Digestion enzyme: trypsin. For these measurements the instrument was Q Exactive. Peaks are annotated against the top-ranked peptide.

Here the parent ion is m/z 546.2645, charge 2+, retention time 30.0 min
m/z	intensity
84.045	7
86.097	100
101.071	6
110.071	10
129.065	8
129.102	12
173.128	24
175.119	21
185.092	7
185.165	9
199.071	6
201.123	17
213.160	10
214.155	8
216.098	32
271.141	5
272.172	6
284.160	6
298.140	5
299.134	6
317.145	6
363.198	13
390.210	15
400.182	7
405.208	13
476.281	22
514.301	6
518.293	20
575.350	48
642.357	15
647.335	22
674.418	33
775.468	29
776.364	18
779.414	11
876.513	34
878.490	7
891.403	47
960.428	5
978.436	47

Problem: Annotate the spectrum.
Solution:
* 175.12 = y1 +R
* 405.21 = y3 +TE
* 518.29 = y4 +L
* 647.34 = y5 +E
* 891.40 = y7 +DE
* 978.44 = y8 +S
* 201.12 = b2 +LS
* 960.43 = y8-18
* 298.14 = b3-18
* 173.13 = a2
* 84.05 = imm. E-18
* 86.10 = imm. L/I

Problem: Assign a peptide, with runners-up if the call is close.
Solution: LSDEELTER - 99%
Further peaks fit a co-eluting peptide: TNTTVVLSTR, charge 2, m/z 546.31; its peaks: b2 216.10, b3 317.15, y3 363.20, y4 476.28, y5 575.35, y6 674.42, y7 775.47, y8 876.51